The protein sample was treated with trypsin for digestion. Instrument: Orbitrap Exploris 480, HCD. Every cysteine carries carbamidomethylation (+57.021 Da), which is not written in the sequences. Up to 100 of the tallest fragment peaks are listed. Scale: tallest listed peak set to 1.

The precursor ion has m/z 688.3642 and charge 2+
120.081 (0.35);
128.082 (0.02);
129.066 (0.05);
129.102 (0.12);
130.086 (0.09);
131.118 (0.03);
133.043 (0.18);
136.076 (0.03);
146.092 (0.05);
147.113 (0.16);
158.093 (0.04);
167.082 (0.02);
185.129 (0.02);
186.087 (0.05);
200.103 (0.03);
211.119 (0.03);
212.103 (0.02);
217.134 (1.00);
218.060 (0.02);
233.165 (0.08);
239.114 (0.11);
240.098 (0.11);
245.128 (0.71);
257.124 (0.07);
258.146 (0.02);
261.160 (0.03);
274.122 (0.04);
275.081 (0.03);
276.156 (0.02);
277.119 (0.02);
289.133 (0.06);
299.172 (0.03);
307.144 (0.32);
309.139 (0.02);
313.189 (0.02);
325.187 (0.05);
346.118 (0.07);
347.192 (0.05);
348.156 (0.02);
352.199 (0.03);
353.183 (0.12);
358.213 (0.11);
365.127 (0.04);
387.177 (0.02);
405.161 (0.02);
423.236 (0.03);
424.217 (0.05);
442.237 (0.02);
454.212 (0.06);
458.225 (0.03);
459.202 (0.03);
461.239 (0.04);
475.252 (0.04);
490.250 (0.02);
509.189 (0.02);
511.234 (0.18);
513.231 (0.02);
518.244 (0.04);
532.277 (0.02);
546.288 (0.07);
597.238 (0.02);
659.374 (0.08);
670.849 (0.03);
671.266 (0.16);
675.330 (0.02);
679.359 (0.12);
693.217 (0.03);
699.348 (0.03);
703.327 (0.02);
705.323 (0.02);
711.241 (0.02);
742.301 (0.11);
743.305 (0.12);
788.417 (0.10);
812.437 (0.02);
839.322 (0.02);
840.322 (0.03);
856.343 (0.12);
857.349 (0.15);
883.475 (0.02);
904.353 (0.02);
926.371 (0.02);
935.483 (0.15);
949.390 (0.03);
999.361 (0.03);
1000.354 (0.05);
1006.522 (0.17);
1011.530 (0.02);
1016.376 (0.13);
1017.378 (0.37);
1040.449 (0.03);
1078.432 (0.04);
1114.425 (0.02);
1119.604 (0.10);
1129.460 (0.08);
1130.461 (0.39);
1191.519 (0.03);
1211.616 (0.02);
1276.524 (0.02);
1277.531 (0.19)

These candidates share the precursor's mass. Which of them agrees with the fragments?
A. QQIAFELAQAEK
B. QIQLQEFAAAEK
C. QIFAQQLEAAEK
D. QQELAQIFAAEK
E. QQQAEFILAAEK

A, sequence QQIAFELAQAEK. b and y ions matched: 11 for A, 4 for B, 4 for C, 5 for D and 5 for E.

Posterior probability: 0.99
Assigned peaks: 120.08: Imm-F | 129.10: y1-H2O | 130.09: y1-NH3 | 147.11: y1 | 239.11: b2-H2O | 240.10: b2-NH3 | 257.12: b2 | 258.15: y2-H2O | 276.16: y2 | 313.19: internal QIA | 347.19: y3 | 348.16: internal AFE | 352.20: b3-H2O | 353.18: b3-NH3 | 423.24: b4-H2O | 424.22: b4-NH3 | 458.23: y4-NH3 | 461.24: internal IAFE | 475.25: y4 | 546.29: y5 | 659.37: y6 | 679.36: p-H2O²⁺ | 699.35: b6-H2O | 788.42: y7 | 812.44: b7-H2O | 883.48: b8-H2O | 935.48: y8 | 1006.52: y9 | 1011.53: b9-H2O | 1119.60: y10 | 1211.62: b11-H2O